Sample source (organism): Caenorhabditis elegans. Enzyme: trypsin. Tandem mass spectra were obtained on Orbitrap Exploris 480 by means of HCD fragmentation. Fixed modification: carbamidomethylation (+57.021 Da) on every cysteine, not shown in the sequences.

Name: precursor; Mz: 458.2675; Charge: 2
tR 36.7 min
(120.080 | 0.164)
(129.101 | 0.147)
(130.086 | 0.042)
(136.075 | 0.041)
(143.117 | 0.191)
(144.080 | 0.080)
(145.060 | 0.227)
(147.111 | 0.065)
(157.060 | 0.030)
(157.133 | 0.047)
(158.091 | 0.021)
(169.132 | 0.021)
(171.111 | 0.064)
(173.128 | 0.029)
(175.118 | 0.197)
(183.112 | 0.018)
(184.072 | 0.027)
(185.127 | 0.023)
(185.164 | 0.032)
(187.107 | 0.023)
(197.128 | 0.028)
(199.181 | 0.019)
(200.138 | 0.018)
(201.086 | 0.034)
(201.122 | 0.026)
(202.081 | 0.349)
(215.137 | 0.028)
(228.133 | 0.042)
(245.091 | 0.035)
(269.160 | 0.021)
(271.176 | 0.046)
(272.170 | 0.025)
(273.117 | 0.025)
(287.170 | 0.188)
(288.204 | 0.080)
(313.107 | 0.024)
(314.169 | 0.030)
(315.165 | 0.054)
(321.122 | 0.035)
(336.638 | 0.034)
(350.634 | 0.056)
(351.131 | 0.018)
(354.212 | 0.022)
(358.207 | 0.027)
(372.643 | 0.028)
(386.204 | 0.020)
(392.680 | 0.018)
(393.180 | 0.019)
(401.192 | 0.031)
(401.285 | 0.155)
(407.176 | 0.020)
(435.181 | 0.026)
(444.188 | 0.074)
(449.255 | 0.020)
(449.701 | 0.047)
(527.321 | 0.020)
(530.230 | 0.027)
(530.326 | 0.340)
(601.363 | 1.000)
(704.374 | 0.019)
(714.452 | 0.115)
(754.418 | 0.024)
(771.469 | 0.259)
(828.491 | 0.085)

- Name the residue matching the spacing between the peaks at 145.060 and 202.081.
  The observed gap, 57.021, agrees with the residue mass of glycine (G), 57.021.

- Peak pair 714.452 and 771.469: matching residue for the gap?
  Subtraction gives 57.017, which matches the residue mass of glycine (G) (57.021).

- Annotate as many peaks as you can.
  175.118 → y(1)
288.204 → y(2)
401.285 → y(3)
530.326 → y(4)
601.363 → y(5)
714.452 → y(6)
771.469 → y(7)
828.491 → y(8)
145.060 → b(2)
202.081 → b(3)
315.165 → b(4)
386.204 → b(5)
158.091 → y(1)-NH3
271.176 → y(2)-NH3
184.072 → b(3)-H2O
287.170 → a(4)
358.207 → a(5)
449.255 → p-H2O^2
143.117 → internal-GL-CO
157.133 → internal-LA-CO
171.111 → internal-GL
185.127 → internal-LA
201.086 → internal-AE
228.133 → internal-GGL
314.169 → internal-LAE

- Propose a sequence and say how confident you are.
  SGGLAEIIR - near certain, 99%

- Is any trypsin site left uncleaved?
  It has none.